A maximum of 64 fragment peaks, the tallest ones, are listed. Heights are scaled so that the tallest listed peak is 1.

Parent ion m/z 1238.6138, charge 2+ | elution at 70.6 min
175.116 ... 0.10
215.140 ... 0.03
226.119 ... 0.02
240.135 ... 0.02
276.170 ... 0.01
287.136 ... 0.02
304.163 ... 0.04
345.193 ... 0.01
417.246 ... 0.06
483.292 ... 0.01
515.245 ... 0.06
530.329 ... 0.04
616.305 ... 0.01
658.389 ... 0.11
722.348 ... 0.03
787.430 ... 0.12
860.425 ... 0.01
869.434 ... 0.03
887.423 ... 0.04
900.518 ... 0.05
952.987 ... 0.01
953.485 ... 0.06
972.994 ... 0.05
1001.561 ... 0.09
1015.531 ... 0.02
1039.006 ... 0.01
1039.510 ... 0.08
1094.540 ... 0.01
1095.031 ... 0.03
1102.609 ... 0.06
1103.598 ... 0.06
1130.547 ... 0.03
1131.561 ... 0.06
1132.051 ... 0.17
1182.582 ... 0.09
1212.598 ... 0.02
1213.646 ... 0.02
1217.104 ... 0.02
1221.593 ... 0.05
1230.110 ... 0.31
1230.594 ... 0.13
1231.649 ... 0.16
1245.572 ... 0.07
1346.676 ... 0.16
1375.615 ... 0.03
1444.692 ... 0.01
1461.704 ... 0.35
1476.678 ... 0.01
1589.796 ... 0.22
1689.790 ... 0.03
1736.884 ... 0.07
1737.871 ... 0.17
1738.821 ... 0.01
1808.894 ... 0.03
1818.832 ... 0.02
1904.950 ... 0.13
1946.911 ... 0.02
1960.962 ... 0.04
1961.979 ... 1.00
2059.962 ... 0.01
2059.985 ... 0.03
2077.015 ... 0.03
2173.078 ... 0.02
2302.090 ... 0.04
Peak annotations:
175.12	y1 +R
304.16	y2 +E
417.25	y3 +I
530.33	y4 +L
658.39	y5 +Q
787.43	y6 +E
900.52	y7 +I
1001.56	y8 +T
1102.61	y9 +T
1231.65	y10 +E
1346.68	y11 +D
1461.70	y12 +D
1589.80	y13 +K
1736.88	y14 +F
1904.95	y16 +PA
952.99	y16 2+
1961.98	y17 +G
2077.02	y18 +D
1039.01	y18 2+
1131.56	y20 2+ +GQ
215.14	b2 +LT
515.25	b5 +GQD
887.42	b9
1015.53	b10 +K
1130.55	b11 +D
1245.57	b12 +D
1689.79	b16
1818.83	b17 +E
1946.91	b18 +Q
2059.99	b19 +L
2173.08	b20 +I
2302.09	b21 +E
287.14	y2-NH3
1213.65	y10-H2O
1444.69	y12-NH3
860.43	y14-NH3 2+
972.99	y17-NH3 2+
1094.54	y19-NH3 2+
722.35	b8-H2O
1230.11	precursor-NH3 2+
226.12	internal-GPA
276.17	internal-FK
1095.03	y19-NH3 2+ isotope
First choice: LTGQDGPAFKDDETTIEQLIER (near certain)
Chemical formula: C106H170N28O40; Calculated mass: 2475.2129 Da; Error: +0.1 ppm; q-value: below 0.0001; Organism: Sordaria macrospora

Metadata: In terms of species, the sample is from Sordaria macrospora. Sample details: strain: R19027 (wild type); genotype: wild type; genome: PRJNA391581; material: mycelium; time: 7 days; medium: BMM liquid medium; method: trypsin digestion, pH 8. Digest: trypsin.